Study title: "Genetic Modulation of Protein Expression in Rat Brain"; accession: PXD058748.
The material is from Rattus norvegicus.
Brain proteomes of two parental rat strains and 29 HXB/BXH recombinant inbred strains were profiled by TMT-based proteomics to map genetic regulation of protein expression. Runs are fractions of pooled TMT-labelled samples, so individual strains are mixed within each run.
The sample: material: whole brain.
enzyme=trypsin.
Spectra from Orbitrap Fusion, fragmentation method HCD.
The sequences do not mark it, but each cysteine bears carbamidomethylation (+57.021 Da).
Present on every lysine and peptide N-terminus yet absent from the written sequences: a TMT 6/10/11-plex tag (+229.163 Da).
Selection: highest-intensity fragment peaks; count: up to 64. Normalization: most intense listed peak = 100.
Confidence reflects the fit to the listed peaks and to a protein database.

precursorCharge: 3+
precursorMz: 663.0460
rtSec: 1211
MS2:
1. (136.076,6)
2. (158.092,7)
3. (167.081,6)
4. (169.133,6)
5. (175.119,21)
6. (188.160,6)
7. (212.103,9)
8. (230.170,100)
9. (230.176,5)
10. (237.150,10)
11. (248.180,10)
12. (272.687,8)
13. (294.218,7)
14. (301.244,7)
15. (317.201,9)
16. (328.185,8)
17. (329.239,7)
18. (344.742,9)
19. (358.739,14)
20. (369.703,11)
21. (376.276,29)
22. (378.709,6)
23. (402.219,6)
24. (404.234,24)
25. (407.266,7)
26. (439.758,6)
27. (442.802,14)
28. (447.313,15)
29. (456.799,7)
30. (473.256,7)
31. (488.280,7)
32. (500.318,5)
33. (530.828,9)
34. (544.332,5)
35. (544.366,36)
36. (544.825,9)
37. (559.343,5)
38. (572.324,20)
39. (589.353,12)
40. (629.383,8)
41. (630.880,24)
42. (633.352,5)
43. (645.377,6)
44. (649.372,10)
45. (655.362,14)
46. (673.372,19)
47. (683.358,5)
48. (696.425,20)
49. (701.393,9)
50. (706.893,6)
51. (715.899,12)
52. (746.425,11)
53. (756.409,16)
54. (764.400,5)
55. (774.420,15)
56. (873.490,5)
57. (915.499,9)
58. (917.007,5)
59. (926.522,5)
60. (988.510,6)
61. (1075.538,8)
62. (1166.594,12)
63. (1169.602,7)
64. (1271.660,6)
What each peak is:
mz,ion
175.119,y1
701.393,y7
988.510,y10
1075.538,y11
1271.660,y13
294.218,b1^2
358.739,b2^2
407.266,b3^2
456.799,b4^2
500.318,b5^2
715.899,b10^2
158.092,y1-NH3
706.893,b10-H2O^2
230.170,intact tag
Peptide call: KEPVSTGESGPVSVR, 0.99
Modified residues: only the fixed ones; Matched intensity: 29%; Backbone bonds with an ion: 8 of 14; Organism: Rattus norvegicus; Order not shown by the fragments: T6-E8, S9-G10, P11-V14